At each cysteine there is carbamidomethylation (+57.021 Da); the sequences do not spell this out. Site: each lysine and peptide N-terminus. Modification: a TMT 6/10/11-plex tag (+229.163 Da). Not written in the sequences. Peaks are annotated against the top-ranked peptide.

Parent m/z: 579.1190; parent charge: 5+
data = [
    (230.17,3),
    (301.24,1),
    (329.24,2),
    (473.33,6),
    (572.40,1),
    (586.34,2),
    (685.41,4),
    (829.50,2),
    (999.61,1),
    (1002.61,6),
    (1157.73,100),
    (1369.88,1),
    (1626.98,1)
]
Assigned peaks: b7 = 1369.88, b9 +QE = 1626.98, intact tag = 230.17
Suggested sequence: KAGPAKEQEPMPTVDSHEPR
P(correct): 60%
Neutral mass: 2890.559 Da

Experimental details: Taxonomy: Homo sapiens. Experimental condition: material: esophageal biopsy; multiplexed: Barrett's esophagus, paired adjacent normal and non-Barrett's control biopsies. Digested with trypsin. Recorded on Q Exactive HF-X. Charge deconvolution was applied to those fragments whose charge was readable.